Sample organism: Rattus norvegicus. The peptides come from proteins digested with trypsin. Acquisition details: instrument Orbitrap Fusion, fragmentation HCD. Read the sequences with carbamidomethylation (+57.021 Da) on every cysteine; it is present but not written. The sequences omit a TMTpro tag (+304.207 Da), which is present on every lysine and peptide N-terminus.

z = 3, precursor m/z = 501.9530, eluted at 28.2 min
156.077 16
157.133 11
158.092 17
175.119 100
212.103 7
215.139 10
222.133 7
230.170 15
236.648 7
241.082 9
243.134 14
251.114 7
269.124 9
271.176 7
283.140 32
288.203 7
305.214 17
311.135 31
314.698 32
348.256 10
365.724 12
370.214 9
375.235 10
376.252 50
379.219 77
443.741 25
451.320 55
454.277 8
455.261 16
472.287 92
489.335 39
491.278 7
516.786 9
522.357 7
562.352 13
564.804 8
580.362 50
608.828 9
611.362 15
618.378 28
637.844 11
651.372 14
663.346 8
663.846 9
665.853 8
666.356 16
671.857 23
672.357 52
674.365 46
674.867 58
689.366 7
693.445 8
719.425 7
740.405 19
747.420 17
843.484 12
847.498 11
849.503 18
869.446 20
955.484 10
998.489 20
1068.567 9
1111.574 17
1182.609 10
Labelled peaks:
- 175.119: y1 +R
- 288.203: y2 +L
- 375.235: y3 +S
- 472.287: y4 +P
- 236.648: y4²⁺
- 314.698: y5²⁺ +R
- 379.219: y6²⁺ +E
- 443.741: y7²⁺ +E
- 564.804: y9²⁺ +LE
- 376.252: b1 +A
- 489.335: b2 +L
- 618.378: b3 +E
- 747.420: b4 +E
- 516.786: b6²⁺ +ER
- 608.828: b8²⁺ +PS
- 158.092: y1-NH3
- 271.176: y2-NH3
- 454.277: y4-H2O
- 455.261: y4-NH3
- 611.362: y5-NH3
- 740.405: y6-NH3
- 370.214: y6-H2O²⁺
- 869.446: y7-NH3
- 998.489: y8-NH3
- 1111.574: y9-NH3
- 348.256: a1
- 719.425: a4
- 215.139: int LE-CO
- 243.134: int LE
- 305.214: tag ion
Suggested sequence: ALEEERPSLR - 99%
Share of listed intensity explained: 54%
Bond coverage: 9 of 9
Species: Rattus norvegicus
Observed mass: 1502.837 Da